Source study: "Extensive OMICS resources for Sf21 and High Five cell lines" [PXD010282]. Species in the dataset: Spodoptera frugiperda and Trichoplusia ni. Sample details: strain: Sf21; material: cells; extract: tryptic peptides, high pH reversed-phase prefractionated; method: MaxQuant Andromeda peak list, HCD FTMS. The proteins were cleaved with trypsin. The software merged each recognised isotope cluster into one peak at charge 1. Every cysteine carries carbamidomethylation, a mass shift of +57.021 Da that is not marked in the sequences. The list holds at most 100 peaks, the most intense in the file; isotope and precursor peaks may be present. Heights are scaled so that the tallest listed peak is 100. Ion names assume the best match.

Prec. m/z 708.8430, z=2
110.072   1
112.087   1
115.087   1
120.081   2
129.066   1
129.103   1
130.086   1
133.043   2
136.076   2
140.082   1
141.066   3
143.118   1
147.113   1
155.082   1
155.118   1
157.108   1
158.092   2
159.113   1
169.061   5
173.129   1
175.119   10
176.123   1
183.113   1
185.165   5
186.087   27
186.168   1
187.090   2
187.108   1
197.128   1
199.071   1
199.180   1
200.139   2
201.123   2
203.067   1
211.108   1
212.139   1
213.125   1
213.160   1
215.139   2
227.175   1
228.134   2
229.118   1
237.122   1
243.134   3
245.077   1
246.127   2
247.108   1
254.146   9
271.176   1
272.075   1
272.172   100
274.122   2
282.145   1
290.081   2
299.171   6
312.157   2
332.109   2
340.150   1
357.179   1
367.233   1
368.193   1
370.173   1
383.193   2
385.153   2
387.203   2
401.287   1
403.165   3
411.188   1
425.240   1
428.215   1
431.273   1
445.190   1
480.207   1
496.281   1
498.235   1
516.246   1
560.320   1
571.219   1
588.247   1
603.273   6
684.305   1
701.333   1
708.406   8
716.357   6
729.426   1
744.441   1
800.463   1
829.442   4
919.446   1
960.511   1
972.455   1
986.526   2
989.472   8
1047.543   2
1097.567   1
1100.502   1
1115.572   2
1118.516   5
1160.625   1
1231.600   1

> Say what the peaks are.
y1 +R at 175.119, y2 +P at 272.172, y3 +D at 387.203, y4 +E at 516.246, y5 +S at 603.273, y6 +L at 716.357, y7 +L at 829.442, y8 +C at 989.472, y9 +E at 1118.516, y10 +L at 1231.600, b2 +AN at 186.087, b3 +L at 299.171, b4 +E at 428.215, b5 +C at 588.247, b6 +L at 701.333, y1-H2O at 157.108, y3-NH3 at 370.173, y4-H2O at 498.235, y9-H2O at 1100.502, b2-NH3 at 169.061, b3-NH3 at 282.145, b4-NH3 at 411.188, b5-NH3 at 571.219, b6-NH3 at 684.305, a2 at 158.092, a3 at 271.176, int LS-CO at 173.129, int LS-H2O at 183.113, int LL-CO at 199.180, int NL-CO at 200.139, int LS at 201.123, int LE-CO at 215.139, int LL at 227.175, int NL at 228.134, int LE at 243.134, int ED at 245.077, int CL-CO at 246.127, int CL at 274.122, int EC at 290.081, int SED at 332.109, int NLE at 357.179, int LEC-H2O at 385.153, int LEC at 403.165, int LSED at 445.190, immonium R-NH3 at 112.087, immonium C(cam) at 133.043, y1 isotope at 176.123, b2 isotope at 187.090

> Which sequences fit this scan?
ANLECLLSEDPR [very strong]

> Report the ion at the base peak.
m/z 272.172 is due to y2, that is, the last 2 residues (PR), charge 1+.